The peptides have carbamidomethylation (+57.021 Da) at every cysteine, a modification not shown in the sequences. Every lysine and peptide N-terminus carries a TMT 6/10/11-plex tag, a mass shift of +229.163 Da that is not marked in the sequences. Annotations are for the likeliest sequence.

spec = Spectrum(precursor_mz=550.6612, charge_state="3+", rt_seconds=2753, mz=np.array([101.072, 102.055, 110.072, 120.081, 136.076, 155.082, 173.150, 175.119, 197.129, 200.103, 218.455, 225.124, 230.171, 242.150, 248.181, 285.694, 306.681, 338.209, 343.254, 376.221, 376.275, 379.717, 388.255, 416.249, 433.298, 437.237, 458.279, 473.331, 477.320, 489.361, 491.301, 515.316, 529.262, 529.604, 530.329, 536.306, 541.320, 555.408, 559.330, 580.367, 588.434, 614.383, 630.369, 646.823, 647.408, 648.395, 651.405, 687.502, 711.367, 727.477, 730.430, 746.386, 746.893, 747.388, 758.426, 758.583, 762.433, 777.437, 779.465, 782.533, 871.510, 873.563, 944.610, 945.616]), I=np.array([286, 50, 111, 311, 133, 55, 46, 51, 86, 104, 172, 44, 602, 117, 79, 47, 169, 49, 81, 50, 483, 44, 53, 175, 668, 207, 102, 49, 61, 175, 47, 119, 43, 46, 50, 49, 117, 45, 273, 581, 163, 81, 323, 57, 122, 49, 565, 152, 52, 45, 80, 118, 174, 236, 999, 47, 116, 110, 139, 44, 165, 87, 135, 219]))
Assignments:
376.275: y1 +K
433.298: y2 +G
580.367: y3 +F
651.405: y4 +A
779.465: y5 +Q
458.279: b2 +DL
559.330: b3 +T
630.369: b4 +A
758.426: b5 +Q
871.510: b6 +I
762.433: y5-NH3
541.320: b3-H2O
730.430: a5
200.103: int AQ
242.150: int QI
101.072: immonium Q
120.081: immonium F
230.171: cleaved tag
Putative IDs: {"DLTAQIQAFGK": "almost certain, 98%"}
PTMs: only the fixed ones
Elemental formula: C69[13C]8H126N16[15N]2O21
Theoretical neutral mass: 1648.9554 Da
Precursor mass error: +3.9 ppm
Bonds covered: 9 of 10
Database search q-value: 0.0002
Protein's organism: Rattus norvegicus
Measured neutral mass: 1648.962 Da
Stretches of unproven order: D1-L2

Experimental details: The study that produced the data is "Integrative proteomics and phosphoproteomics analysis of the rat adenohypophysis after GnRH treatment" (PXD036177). The sample material stems from Rattus norvegicus. The sample: material: adenohypophysis; multiplexed conditions: negative control and GnRH (gonadorelin) treated. Protease: trypsin. Spectra were acquired by HCD fragmentation; the instrument was Q Exactive HF.